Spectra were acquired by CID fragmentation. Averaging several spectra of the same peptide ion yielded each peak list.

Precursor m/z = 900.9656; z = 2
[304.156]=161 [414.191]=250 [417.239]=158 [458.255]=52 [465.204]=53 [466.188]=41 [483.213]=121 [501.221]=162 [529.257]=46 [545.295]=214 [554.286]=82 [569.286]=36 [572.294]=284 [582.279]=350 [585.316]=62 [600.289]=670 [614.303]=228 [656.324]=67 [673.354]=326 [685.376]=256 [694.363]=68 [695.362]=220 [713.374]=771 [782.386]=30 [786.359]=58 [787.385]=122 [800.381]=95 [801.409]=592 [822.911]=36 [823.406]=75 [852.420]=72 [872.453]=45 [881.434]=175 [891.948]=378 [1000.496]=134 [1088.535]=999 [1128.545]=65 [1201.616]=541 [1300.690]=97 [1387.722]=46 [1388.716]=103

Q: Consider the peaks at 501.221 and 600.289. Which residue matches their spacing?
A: The residue matching the gap of 99.068 is valine (V), residue mass 99.068.

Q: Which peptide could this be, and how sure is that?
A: VGAGESVLWTQQQIER
Confidence: secure

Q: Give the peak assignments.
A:
- 304.16: y2
- 414.19: b5
- 417.24: y3
- 483.21: b6-H2O
- 501.22: b6
- 545.30: y4
- 572.29: a7
- 582.28: b7-H2O
- 600.29: b7
- 656.32: y5-NH3
- 673.35: y5
- 685.38: a8
- 694.36: y11^2+
- 695.36: b8-H2O
- 713.37: b8
- 787.39: y13^2+
- 801.41: y6
- 822.91: y14^2+
- 881.43: b9-H2O
- 891.95: p-H2O^2+
- 1000.50: b10
- 1088.54: y8
- 1128.55: b11
- 1201.62: y9
- 1300.69: y10
- 1387.72: y11

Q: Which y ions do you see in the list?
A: y2, y3, y4, y5, y6, y8, y9, y10, y11, y13 and y14.